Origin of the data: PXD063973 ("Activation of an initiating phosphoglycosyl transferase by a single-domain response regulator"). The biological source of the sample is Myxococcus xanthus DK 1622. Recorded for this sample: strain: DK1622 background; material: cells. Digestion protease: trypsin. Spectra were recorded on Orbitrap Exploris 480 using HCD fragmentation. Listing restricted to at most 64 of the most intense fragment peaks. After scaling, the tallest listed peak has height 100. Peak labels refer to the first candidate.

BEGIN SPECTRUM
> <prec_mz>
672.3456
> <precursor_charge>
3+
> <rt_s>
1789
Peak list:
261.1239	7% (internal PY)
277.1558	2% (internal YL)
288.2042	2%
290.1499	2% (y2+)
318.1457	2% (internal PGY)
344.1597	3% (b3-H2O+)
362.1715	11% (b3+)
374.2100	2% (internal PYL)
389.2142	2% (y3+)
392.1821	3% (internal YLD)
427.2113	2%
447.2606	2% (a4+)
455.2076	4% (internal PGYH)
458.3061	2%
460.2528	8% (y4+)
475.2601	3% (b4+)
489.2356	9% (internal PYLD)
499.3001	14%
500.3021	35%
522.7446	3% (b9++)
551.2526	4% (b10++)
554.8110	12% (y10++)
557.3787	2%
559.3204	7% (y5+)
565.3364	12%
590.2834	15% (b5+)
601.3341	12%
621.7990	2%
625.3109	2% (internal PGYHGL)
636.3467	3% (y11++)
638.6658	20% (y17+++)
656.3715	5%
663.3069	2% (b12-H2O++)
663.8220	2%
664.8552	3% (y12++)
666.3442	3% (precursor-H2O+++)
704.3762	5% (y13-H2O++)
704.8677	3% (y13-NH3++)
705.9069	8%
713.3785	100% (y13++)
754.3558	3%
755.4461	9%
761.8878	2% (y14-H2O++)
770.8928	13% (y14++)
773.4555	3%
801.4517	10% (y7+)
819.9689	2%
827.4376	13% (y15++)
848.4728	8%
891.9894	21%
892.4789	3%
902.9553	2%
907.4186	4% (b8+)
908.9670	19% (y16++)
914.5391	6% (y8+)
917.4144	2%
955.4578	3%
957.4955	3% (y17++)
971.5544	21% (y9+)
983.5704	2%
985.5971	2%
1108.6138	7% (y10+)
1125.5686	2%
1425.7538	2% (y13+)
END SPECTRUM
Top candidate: TPYLDPGYHGLELVAVDR
Probability correct: 99%
Not ruled out: none
Modifications: none; Formula: C92H139N23O28; Explained intensity: 68%; Source protein: Ig-like domain-containing protein (MXAN_5752, Q1D0D4); Position in protein: 184-201; Neutral mass: 2014.015 Da